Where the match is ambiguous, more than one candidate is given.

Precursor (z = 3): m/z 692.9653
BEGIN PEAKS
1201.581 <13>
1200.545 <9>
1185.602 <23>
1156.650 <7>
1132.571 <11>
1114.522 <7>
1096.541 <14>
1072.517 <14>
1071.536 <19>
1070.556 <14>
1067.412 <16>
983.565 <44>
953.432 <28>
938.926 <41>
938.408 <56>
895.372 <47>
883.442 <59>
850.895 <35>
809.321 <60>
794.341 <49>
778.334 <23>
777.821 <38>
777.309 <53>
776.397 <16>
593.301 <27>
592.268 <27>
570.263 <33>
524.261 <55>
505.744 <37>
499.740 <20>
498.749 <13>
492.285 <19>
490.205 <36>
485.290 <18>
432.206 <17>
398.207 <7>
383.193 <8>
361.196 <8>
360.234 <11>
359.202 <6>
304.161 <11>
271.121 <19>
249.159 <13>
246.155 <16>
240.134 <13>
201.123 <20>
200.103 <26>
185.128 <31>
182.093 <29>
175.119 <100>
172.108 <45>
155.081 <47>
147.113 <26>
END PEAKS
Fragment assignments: {"y1 +R": 175.12, "y2 +W": 361.20, "y3 +Y": 524.26, "y7^2+": 505.74, "y8^2+ +E": 570.26, "y12^2+": 794.34, "y14^2+ +SD": 895.37, "b4": 490.21, "b7 +GFD": 809.32, "b9 +EE": 1067.41, "b13^2+": 777.31, "b2-NH3": 271.12}
Call: MRSDGFDEESQRDYWR (0.99)
Elemental formula: C87H125N27O31S
Bonds covered: 8 of 15
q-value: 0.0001
Protein's organism: Mus musculus
Residues whose order the peaks leave open: M1-R2, S3-D4, G5-D7, S10-D13

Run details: The biological source of the sample is Mus musculus. Sample conditions: material: nuclear extract; extract: GFP-trap immunoprecipitate. Proteins were digested with trypsin. These are HCD spectra acquired on Q Exactive HF-X.